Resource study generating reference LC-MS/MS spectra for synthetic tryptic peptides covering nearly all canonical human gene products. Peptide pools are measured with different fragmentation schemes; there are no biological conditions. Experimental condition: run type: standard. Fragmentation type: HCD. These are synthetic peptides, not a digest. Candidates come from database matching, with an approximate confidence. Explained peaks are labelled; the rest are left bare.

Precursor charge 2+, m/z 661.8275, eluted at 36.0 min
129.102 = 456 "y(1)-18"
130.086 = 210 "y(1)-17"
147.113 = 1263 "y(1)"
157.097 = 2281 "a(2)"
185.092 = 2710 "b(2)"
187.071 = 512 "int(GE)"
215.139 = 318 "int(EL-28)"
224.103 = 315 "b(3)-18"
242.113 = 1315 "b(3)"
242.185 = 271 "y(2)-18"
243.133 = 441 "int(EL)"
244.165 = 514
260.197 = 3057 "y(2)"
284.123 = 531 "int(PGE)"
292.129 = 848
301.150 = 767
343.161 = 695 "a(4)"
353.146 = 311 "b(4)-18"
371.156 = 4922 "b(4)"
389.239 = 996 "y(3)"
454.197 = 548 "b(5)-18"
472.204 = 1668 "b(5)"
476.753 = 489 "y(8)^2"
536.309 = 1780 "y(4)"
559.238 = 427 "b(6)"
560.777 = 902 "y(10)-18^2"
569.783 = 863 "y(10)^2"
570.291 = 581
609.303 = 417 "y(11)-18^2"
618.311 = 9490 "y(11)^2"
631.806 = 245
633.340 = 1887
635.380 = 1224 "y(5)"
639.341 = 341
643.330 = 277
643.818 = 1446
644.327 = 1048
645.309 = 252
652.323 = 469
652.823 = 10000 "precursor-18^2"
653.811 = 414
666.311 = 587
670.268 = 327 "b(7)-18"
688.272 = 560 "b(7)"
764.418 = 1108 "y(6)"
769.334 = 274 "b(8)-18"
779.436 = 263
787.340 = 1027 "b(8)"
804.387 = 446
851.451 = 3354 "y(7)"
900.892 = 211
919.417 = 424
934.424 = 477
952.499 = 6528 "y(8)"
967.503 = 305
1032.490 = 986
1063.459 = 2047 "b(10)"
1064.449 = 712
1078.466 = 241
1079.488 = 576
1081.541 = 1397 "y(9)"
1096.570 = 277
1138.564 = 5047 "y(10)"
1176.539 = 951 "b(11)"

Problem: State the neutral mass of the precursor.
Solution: That works out to 1321.640 Da: (m/z − 1.00728) × 2.

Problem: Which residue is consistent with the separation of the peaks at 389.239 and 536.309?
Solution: The two peaks differ by 147.070; this matches phenylalanine (F), residue mass 147.068.

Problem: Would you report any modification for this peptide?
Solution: No, there is none to report.

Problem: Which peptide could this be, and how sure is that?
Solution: SPGETSEVFELK
Posterior probability: 0.99

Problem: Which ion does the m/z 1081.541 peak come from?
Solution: For m/z 1081.541, the assignment is y(9): the last 9 residues (ETSEVFELK), charge 1+.